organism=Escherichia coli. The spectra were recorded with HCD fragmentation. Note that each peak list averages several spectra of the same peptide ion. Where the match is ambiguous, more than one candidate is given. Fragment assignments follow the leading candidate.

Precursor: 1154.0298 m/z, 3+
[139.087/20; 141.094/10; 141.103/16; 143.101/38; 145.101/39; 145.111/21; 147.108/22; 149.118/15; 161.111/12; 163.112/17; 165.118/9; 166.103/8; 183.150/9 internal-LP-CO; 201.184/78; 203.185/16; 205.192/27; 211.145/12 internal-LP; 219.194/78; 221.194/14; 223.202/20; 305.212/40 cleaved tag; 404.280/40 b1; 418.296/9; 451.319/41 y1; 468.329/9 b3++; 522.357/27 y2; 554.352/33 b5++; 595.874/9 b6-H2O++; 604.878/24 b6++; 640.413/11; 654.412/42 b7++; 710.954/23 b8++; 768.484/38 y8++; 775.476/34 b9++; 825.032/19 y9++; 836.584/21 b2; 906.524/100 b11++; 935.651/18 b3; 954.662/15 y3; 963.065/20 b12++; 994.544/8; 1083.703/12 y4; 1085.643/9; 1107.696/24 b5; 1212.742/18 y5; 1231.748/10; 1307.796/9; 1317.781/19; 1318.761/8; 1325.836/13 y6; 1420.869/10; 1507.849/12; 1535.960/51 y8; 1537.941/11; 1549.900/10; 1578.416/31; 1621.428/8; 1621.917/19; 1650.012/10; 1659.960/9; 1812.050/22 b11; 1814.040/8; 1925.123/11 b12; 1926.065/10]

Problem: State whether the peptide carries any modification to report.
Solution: Yes, an iTRAQ 8-plex tag on the N-terminus, an iTRAQ 8-plex tag on K2, an iTRAQ 8-plex tag on K18 and an iTRAQ 8-plex tag on K20.

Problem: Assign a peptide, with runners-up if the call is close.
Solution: [iTRAQ8plex]-VK[iTRAQ8plex]VGDTVIEFDLPLLEEK[iTRAQ8plex]AK[iTRAQ8plex], probability 0.99

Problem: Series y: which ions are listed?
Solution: y1, y2, y3, y4, y5, y6, y8 and y9.

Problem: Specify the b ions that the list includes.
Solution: b1, b2, b3, b5, b6, b7, b8, b9, b11 and b12.